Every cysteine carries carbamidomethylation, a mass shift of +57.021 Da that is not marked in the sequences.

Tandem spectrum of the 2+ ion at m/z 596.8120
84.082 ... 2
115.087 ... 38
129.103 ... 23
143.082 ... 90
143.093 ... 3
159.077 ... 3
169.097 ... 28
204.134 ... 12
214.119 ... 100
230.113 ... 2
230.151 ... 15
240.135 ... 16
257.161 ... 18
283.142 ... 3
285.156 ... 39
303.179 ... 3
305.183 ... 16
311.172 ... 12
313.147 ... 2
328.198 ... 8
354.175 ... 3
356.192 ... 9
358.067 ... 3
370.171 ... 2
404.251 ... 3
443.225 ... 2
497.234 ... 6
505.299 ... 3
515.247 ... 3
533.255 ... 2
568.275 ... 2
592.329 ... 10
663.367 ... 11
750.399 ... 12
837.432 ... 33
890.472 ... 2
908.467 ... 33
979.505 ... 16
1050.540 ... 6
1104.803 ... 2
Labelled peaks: 204.134 [y2 +KG], 305.183 [y3 +T], 404.251 [y4 +V], 505.299 [y5 +T], 592.329 [y6 +S], 663.367 [y7 +A], 750.399 [y8 +S], 837.432 [y9 +S], 908.467 [y10 +A], 979.505 [y11 +A], 1050.540 [y12 +A], 143.082 [b2 +AA], 214.119 [b3 +A], 285.156 [b4 +A], 356.192 [b5 +A], 443.225 [b6 +S], 115.087 [a2], 257.161 [a4], 328.198 [a5], 159.077 [int(AS)], 230.113 [int(AAS)], 230.151 [int(TK)], 84.082 [immonium K-NH3]
Potential peptides:
1. AAAAASSASTVTKG (99%)
Modifications: none
Elemental formula: C48H85N15O20
Monoisotopic mass: 1191.6095 Da
Precursor mass error: -0.1 ppm
Matched intensity: 81%
Bond coverage: 11 of 13
Source protein: Phasin (Pden_0959, A1B0M6)
Precursor neutral mass: 1191.609 Da
Order taken from the database: K13-G14

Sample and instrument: This sample is of Paracoccus denitrificans PD1222 origin. Sample conditions: strain: PD1222; material: cells; time: mid-exponential phase; extract: SDS lysate, tryptic peptides (SP3). The protease here was trypsin. Source instrument: Q Exactive.